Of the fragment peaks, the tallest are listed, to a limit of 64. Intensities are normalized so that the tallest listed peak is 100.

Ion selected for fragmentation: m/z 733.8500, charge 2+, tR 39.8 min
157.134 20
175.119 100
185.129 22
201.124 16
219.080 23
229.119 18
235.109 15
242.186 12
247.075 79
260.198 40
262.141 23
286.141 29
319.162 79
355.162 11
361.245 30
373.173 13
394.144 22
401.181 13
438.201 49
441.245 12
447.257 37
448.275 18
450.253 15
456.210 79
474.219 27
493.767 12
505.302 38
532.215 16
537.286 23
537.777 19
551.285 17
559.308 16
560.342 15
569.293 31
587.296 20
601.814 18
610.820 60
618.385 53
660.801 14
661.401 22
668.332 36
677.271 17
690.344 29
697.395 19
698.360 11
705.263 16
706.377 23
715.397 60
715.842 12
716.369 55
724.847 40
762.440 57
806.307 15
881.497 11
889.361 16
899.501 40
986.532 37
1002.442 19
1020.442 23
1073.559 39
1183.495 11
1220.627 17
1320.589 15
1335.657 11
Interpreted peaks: 219.080 a(2)+ | 235.109 internal FS | 242.186 internal LK | 247.075 b(2)+ | 262.141 y(2)+ | 319.162 y(3)+ | 394.144 b(3)+ | 441.245 y(8)-H2O++ | 447.257 y(4)+ | 450.253 y(8)++ | 493.767 y(9)++ | 537.286 y(10)++ | 560.342 y(5)+ | 601.814 y(11)-H2O++ | 610.820 y(11)++ | 660.801 b(12)++ | 668.332 y(12)++ | 677.271 a(6)+ | 705.263 b(6)+ | 724.847 parent-H2O++ | 762.440 y(7)+ | 806.307 b(7)+ | 881.497 y(8)-H2O+ | 889.361 b(8)-H2O+ | 899.501 y(8)+ | 986.532 y(9)+ | 1002.442 b(9)-H2O+ | 1020.442 b(9)+ | 1073.559 y(10)+ | 1220.627 y(11)+ | 1320.589 b(12)+ | 1335.657 y(12)+
Likeliest peptide: MDFSSHTTLKGDK
Confidence: 99%
Alternatives: nothing close
Modified residues: none
Formula: C62H99N17O22S
Theoretical neutral mass: 1465.6871 Da
Error: -1.1 ppm
Cleavages seen: 12 of 12
Taxon: Bombyx mori
Precursor neutral mass: 1465.685 Da

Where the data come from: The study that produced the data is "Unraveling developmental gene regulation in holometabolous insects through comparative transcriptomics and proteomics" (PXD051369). Organism of origin: Bombyx mori. Conditions of this sample: material: whole animal; time: pupa, day 3 post-pupation; stage: pupa. Protease for the digest: trypsin. Fragmentation was carried out by HCD, with Orbitrap Exploris 480 as the instrument.